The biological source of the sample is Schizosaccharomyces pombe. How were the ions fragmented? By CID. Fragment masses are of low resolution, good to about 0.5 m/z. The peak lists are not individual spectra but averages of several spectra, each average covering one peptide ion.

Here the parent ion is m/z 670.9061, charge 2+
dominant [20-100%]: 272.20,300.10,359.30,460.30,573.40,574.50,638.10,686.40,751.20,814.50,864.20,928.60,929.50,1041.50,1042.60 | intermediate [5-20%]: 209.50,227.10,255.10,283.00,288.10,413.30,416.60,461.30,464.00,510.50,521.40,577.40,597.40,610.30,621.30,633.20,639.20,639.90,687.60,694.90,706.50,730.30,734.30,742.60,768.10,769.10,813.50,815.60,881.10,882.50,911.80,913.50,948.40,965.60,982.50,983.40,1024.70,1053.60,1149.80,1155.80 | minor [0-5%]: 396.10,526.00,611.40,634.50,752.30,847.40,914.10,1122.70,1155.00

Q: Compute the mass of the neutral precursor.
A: Evaluating 2 × (m/z − 1.00728) gives 1339.798 Da.

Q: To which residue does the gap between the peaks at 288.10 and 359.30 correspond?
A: Gap of 71.20 observed, consistent with residue mass 71.04 for alanine (A).

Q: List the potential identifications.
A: WLINQLITALR
Posterior probability: 99%

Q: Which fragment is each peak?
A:
272.20 → a2
288.10 → y2
300.10 → b2
359.30 → y3
413.30 → b3
460.30 → y4
461.30 → y4 isotope
521.40 → y9++
573.40 → y5
574.50 → y5 isotope
686.40 → y6
687.60 → y6 isotope
814.50 → y7
815.60 → y7 isotope
928.60 → y8
929.50 → y8 isotope
965.60 → b8-NH3
982.50 → b8
1024.70 → y9-NH3
1041.50 → y9
1042.60 → y9 isotope
1053.60 → b9
1149.80 → b10-NH3

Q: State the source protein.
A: UPF0613 protein PB24D3.06c (SPAPB24D3.06c, Q9C0Y8), residues 301 to 311.

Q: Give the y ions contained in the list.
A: y2, y3, y4, y5, y6, y7, y8 and y9.

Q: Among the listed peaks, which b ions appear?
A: b2, b3, b8 and b9.